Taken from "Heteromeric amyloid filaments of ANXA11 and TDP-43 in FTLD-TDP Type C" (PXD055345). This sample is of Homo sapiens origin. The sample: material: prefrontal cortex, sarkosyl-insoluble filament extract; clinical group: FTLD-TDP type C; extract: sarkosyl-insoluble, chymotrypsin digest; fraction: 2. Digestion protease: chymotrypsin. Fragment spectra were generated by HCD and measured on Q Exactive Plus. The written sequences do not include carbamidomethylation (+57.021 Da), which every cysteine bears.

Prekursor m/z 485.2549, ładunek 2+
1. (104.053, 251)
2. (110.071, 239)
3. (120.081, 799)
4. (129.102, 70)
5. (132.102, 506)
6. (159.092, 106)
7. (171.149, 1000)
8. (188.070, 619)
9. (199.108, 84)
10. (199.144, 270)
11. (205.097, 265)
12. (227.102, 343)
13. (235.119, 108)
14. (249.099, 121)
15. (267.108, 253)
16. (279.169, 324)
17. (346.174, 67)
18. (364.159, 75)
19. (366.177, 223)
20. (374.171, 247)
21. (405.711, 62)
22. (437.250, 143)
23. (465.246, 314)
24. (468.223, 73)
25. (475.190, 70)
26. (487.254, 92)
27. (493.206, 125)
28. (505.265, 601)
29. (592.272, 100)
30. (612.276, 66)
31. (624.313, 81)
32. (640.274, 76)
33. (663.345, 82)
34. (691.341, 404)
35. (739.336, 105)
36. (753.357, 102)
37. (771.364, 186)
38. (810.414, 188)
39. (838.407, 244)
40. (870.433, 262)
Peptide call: VVEHPEFL (99%)
PTMs: none
Error: -1.5 ppm
Bond coverage: 5 of 7
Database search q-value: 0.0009
Observed mass: 968.495 Da
Residues the ladder does not order: E3-H4, P5-E6
Peak assignments: 171.149 a2; 120.081 immonium F; 505.265 y4; 132.102 y1; 691.341 b6; 227.102 PE internal; 279.169 y2; 465.246 b4; 199.144 b2; 870.433 y7; 267.108 EH internal; 374.171 PEF internal; 838.407 b7; 110.071 immonium H; 366.177 VEH internal; 810.414 a7; 771.364 y6; 437.250 a4; 493.206 EHPE internal; 249.099 EH-H2O internal; 235.119 HP internal; 753.357 y6-H2O; 487.254 y4-H2O; 199.108 PE-CO internal; 663.345 a6; 624.313 y5-H2O; 364.159 EHP internal; 346.174 b6^2